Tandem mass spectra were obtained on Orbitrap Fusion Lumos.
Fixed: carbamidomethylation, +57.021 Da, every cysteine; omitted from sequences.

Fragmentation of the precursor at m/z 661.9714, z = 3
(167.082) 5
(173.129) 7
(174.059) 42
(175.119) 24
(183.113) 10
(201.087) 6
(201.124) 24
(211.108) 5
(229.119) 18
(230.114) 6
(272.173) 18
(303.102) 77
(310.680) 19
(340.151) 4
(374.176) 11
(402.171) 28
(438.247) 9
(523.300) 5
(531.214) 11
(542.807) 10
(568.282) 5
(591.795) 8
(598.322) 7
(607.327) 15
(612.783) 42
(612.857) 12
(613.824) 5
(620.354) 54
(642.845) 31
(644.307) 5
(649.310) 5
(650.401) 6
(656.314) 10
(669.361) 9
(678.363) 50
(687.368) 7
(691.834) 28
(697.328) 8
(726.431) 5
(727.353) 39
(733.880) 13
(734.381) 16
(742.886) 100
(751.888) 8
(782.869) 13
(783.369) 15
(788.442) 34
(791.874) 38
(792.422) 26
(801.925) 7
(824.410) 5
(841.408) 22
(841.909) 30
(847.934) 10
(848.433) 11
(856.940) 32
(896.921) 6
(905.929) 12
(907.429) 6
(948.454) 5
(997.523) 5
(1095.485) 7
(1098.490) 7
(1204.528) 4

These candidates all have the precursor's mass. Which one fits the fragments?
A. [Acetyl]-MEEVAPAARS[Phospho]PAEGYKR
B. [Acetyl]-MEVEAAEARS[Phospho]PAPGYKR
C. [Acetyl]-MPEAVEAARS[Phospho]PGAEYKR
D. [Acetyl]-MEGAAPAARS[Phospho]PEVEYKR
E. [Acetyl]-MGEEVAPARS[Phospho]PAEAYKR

Candidate B, [Acetyl]-MEVEAAEARS[Phospho]PAPGYKR. Looking at matched b and y ions, we get 9 for A, 16 for B, 4 for C, 5 for D and 3 for E.

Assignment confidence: 99%
Labelled peaks: b1 174.059; y1 175.119; int. EA 201.087; int. EV-CO 201.124; int. EV-H2O 211.108; int. EV 229.119; b2 303.102; y5 2+ 310.680; a3 374.176; b3 402.171; y4 523.300; b4 531.214; y10-H3PO4 2+ 542.807; y10 2+ 591.795; y11-H3PO4 2+ 607.327; y5 620.354; y12-H3PO4 2+ 642.845; y11 2+ 656.314; y13-H3PO4 2+ 678.363; y12 2+ 691.834; y13 2+ 727.353; y14-H3PO4 2+ 742.886; y14-H2O 2+ 782.869; y14-H2O 2+ 13C 783.369; y7 788.442; y14 2+ 791.874; y15-H3PO4 2+ 792.422; y15 2+ 841.408; y15 2+ 13C 841.909; y16-H3PO4 2+ 856.940; y16-H2O 2+ 896.921; y16 2+ 905.929; b10-H3PO4 1098.490